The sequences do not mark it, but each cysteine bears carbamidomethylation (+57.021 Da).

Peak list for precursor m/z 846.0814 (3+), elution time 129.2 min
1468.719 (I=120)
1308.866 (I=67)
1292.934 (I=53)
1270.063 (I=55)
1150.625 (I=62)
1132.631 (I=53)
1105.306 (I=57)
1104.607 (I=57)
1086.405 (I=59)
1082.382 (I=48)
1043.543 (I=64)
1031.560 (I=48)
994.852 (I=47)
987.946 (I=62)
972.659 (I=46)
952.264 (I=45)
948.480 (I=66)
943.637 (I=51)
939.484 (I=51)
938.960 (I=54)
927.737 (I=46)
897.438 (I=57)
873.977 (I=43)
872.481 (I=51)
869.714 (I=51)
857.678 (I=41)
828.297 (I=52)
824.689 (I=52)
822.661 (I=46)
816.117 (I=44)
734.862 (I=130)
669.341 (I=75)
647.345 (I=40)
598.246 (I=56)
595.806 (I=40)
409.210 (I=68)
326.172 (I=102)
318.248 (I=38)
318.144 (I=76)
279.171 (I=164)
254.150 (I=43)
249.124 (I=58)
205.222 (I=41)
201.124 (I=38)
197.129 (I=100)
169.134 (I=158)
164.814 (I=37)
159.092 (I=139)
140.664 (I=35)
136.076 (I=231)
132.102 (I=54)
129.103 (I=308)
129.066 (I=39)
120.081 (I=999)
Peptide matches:
- DKALKTFQEEFMPVETFSEFL	90%
Chemical formula: C118H174N24O36S | Calculated mass: 2535.2243 Da | Precursor error: -0.8 ppm | Matched intensity: 38% | Measured neutral mass: 2535.222 Da | Order not shown by the fragments: D1-E10, P13-E15, T16-E19
What each peak is: immonium F at 120.081, y2 at 279.171, b12++ at 734.862, b12 at 1468.719, int PVE at 326.172, b11++ at 669.341, b15++ at 897.438, y1 at 132.102, b16-H2O++ at 938.960, b10++ at 595.806

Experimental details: The enzyme used for digestion was Asp-N. Spectra from Orbitrap Exploris 480, fragmentation method HCD.